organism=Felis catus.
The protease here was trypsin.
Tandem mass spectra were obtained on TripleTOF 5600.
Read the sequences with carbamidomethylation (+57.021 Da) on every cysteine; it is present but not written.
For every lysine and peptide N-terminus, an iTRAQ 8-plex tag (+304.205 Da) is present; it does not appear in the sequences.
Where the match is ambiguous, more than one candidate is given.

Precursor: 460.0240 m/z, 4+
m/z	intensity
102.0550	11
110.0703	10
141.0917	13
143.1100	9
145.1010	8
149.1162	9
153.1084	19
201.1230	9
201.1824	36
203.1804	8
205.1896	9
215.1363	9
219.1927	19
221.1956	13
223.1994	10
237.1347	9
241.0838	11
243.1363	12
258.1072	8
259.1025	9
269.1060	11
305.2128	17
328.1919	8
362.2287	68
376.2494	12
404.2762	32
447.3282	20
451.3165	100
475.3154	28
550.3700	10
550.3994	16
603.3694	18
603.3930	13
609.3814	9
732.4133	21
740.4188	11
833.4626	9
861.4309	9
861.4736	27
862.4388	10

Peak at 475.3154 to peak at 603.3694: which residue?
With a residue mass of 128.0586, glutamine (Q) matches the gap of 128.0540.

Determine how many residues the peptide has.
Length: 11 residues.

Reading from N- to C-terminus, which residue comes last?
K (lysine).

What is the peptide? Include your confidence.
GIQEEIEALVK
Posterior probability: 99%

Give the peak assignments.
Imm-E (102.06) | int(QE) (258.11) | whole tag (305.21) | b1+ (362.23) | a2+ (447.33) | y1+ (451.32) | b2+ (475.32) | b3+ (603.37) | b4+ (732.41) | a5+ (833.46) | b5+ (861.47)

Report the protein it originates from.
Dihydropyrimidinase-related protein 2 (DPYSL2, A0ABI7XY36), residues 252 to 262.

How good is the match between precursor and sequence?
The mass error is -8.1 ppm, as the calculated m/z is 460.0277.

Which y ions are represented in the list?
y1.